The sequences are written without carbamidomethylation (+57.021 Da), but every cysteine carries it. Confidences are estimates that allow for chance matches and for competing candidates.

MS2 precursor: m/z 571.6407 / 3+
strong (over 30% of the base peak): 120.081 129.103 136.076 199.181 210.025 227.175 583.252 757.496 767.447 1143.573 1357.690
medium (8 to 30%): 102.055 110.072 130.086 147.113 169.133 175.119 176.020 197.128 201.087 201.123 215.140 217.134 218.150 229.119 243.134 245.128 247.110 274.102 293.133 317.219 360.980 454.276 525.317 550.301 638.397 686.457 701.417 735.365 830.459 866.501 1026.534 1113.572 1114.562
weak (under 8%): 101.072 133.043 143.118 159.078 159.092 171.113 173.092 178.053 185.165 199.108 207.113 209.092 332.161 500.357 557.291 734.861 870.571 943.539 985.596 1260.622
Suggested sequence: IIEPFSCVEIAHVAK 0.99
PTMs: only the fixed ones
Error: +2.1 ppm
Bonds covered: 13 of 14
Protein match: PCI domain containing protein (ACA1_294920, L8HJQ1)
Location: 83-97
Organism: Acanthamoeba castellanii
Neutral mass: 1711.900 Da
Order not shown by the fragments: none
Assigned peaks: y1+ 147.11; y2+ 218.15; y3+ 317.22; y4+ 454.28; y5+ 525.32; y6+ 638.40; y7+ 767.45; y8+ 866.50; y9+ 1026.53; y10+ 1113.57; y10++ 557.29; y11+ 1260.62; y12+ 1357.69; b2+ 227.18; y1-H2O+ 129.10; y1-NH3+ 130.09; y2-NH3+ 201.12; y13-H2O++ 734.86; y13-NH3++ 735.37; a2+ 199.18; VA-CO internal 143.12; VA internal 171.11; IE-CO internal 215.14; PF-CO internal 217.13; VE internal 229.12; IE internal 243.13; PF internal 245.13; PFS internal 332.16; immonium E 102.06; immonium H 110.07; immonium F 120.08; immonium C(cam) 133.04

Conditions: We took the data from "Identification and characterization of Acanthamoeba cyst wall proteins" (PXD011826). Sample organism: Acanthamoeba castellanii str. Neff. Experimental condition: strain: Neff; material: purified mature cyst walls. Digestion: trypsin.